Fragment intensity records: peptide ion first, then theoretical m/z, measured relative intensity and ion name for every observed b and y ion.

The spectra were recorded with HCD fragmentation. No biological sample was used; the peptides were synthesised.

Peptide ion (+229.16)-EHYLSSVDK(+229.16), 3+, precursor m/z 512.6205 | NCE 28
Peak: 248.6395 / 7.0 b2 2+ | Peak: 295.6892 / 4.0 y3 2+ | Peak: 330.1712 / 73.0 b3 2+ | Peak: 339.2052 / 1.0 y4 2+ | Peak: 359.2128 / 3.0 b1 | Peak: 376.2757 / 38.0 y1 |
Peak: 382.7212 / 2.0 y5 2+ | Peak: 386.7132 / 52.0 b4 2+ | Peak: 430.2292 / 34.0 b5 2+ | Peak: 439.2632 / 2.0 y6 2+ | Peak: 473.7452 / 12.0 b6 2+ | Peak: 491.3027 / 100.0 y2 |
Peak: 496.2717 / 75.0 b2 | Peak: 523.2794 / 2.0 b7 2+ | Peak: 580.7929 / 8.0 b8 2+ | Peak: 590.3711 / 30.0 y3 | Peak: 659.3350 / 39.0 b3 | Peak: 677.4031 / 36.0 y4 |
Peak: 764.4351 / 68.0 y5 | Peak: 772.4191 / 12.0 b4 | Peak: 859.4511 / 3.0 b5 | Peak: 877.5192 / 7.0 y6 | Peak: 946.4832 / 3.0 b6

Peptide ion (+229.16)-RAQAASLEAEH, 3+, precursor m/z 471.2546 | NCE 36
Peak: 156.0768 / 84.7 y1 | Peak: 285.1194 / 5.6 y2 | Peak: 293.1871 / 1.4 b3 2+ | Peak: 328.7057 / 1.4 b4 2+ | Peak: 356.1565 / 4.2 y3 | Peak: 364.2242 / 5.6 b5 2+ |
Peak: 407.7403 / 26.4 b6 2+ | Peak: 457.3084 / 6.9 b2 | Peak: 464.2823 / 25.0 b7 2+ | Peak: 485.1991 / 1.4 y4 | Peak: 528.8036 / 100.0 b8 2+ | Peak: 564.3221 / 33.3 b9 2+ |
Peak: 628.8434 / 18.1 b10 2+ | Peak: 727.4412 / 1.4 b5 | Peak: 814.4733 / 6.9 b6 | Peak: 927.5573 / 2.8 b7 | Peak: 1056.6000 / 5.6 b8 | Peak: 1127.6371 / 1.4 b9

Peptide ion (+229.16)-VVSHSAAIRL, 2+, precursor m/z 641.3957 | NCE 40
Peak: 288.2030 / 21.0 y2 | Peak: 329.2386 / 100.0 b1 | Peak: 370.2186 / 77.0 b5 2+ | Peak: 405.7372 / 74.0 b6 2+ | Peak: 428.3070 / 35.0 b2 | Peak: 441.2558 / 93.0 b7 2+ |
Peak: 515.3391 / 39.0 b3 | Peak: 543.3613 / 17.0 y5 | Peak: 575.8483 / 20.0 b9 2+ | Peak: 630.3933 / 23.0 y6 | Peak: 652.3979 / 10.0 b4 | Peak: 739.4300 / 17.0 b5 |
Peak: 767.4523 / 18.0 y7 | Peak: 810.4671 / 11.0 b6 | Peak: 854.4843 / 44.0 y8 | Peak: 881.5042 / 24.0 b7 | Peak: 953.5527 / 67.0 y9

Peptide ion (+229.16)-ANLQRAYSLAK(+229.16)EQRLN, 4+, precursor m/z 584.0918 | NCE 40
Peak: 133.0608 / 24.6 y1 | Peak: 246.1448 / 3.5 y2 | Peak: 301.2073 / 17.5 b1 | Peak: 406.7506 / 33.3 b5 2+ | Peak: 415.2502 / 100.0 b2 | Peak: 442.2692 / 8.8 b6 2+ |
Peak: 508.8062 / 5.3 y6 2+ | Peak: 523.8008 / 12.3 b7 2+ | Peak: 528.3343 / 52.6 b3 | Peak: 530.3045 / 33.3 y4 | Peak: 544.3247 / 35.1 y7 2+ | Peak: 559.0067 / 40.4 b11 3+ |
Peak: 567.3169 / 42.1 b8 2+ | Peak: 600.8668 / 10.5 y8 2+ | Peak: 602.0209 / 79.0 b12 3+ | Peak: 602.6776 / 43.8 y13 3+ | Peak: 623.8589 / 26.3 b9 2+ | Peak: 640.3723 / 5.3 y14 3+ |
Peak: 644.3828 / 45.6 y9 2+ | Peak: 644.7071 / 38.6 b13 3+ | Peak: 656.3929 / 24.6 b4 | Peak: 659.3774 / 19.3 b10 2+ | Peak: 696.7408 / 42.1 b14 3+ | Peak: 725.9144 / 21.1 y10 2+ |
Peak: 761.4330 / 26.3 y11 2+ | Peak: 966.5570 / 8.8 b13 2+